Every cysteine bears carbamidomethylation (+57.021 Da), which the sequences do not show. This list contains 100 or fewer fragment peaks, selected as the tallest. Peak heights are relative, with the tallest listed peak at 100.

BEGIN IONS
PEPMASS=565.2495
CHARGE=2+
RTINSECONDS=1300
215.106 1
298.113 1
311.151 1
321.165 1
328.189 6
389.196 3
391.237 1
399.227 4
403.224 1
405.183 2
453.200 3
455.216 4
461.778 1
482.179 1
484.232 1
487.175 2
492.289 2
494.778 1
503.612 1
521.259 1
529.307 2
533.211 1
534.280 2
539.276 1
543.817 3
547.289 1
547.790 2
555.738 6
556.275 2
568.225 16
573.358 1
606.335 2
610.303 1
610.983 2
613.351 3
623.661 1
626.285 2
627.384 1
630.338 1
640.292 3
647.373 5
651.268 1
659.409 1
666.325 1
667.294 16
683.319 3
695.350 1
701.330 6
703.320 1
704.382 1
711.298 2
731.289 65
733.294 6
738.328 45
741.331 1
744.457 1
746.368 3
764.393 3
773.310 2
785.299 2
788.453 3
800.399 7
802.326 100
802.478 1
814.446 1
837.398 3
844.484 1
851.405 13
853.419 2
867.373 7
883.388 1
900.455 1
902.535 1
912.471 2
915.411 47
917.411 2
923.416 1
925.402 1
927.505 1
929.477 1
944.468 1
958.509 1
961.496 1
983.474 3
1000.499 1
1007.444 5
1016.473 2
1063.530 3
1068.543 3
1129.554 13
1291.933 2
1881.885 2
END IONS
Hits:
  DVIAYDM[Oxidation]MR, probability 0.50
  DVIAYDMM[Oxidation]R, probability 0.40
Localization is not certain.
Precursor neutral mass: 1128.484 Da
Fragment annotation, taking the likeliest candidate: y6 = 802.326, y5 = 731.289, y7 = 915.411, y6-CH4SO = 738.328, y5-CH4SO = 667.294, y4 = 568.225, b3 = 328.189, b4 = 399.227, y3-CH4SO = 389.196, y3 = 453.200, y6-NH3 = 785.299, b2 = 215.106

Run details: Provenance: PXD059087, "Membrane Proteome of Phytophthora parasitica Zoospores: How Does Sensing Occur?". Organism: Phytophthora nicotianae. Flagella and cell bodies separated, membrane proteins enriched (Mem-PER kit), SDS-PAGE gel bands trypsin-digested, C18 desalted; nanoElute C18 Aurora column, timsTOF Pro, positive DDA-PASEF, PEAKS label-free quantification. The sample: material: zoospore flagella membrane fraction; time: zoospore stage; medium: V8 liquid medium, then 2% water agar for 7 days, zoospores released in water; extract: membrane-enriched (Mem-PER), SDS-PAGE gel band in-gel tryptic digest. Cleavage enzyme: trypsin. Acquisition was done on timsTOF Pro.